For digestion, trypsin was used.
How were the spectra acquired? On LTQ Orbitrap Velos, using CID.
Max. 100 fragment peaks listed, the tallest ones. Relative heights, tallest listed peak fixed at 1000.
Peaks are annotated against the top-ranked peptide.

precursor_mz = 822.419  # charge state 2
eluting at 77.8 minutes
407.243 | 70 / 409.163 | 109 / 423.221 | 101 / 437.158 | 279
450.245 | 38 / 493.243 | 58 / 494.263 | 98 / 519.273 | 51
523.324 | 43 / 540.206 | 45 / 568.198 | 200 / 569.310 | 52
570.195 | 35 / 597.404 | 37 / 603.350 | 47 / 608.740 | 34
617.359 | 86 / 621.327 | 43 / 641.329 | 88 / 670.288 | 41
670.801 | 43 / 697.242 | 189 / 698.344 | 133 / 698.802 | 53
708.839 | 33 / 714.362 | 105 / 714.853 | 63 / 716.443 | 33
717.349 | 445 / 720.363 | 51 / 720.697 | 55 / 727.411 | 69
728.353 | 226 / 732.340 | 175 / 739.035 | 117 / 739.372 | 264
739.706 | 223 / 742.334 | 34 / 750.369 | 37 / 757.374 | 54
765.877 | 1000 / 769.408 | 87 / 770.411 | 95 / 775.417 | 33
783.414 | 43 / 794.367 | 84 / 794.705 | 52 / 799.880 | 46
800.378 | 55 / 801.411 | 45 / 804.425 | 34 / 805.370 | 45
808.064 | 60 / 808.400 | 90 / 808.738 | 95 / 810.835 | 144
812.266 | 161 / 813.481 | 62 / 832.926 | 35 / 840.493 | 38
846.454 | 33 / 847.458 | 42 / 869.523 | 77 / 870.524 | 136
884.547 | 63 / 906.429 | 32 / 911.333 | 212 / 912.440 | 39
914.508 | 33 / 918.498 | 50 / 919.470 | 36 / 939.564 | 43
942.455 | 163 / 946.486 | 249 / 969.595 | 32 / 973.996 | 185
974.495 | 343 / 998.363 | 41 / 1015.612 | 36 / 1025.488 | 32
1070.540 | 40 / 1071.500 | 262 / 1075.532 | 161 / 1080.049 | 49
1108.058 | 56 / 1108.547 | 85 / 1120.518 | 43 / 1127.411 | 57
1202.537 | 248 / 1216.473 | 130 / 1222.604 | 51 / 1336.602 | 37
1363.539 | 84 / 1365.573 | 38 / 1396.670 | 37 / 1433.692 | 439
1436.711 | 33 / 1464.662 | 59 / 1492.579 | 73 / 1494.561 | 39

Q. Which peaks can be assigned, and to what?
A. 569.31 -> b5; 621.33 -> y5; 698.34 -> b6; 708.84 -> y12-NH3 2+; 717.35 -> y12 2+; 750.37 -> y6; 757.37 -> y13-NH3 2+; 765.88 -> y13 2+; 946.49 -> y8; 1075.53 -> y9; 1222.60 -> y10; 1396.67 -> b12; 1433.69 -> y12

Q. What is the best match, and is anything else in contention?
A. LPPNFEPVEMIETK
Certainty: very strong, 99%
Lower-ranked matches: -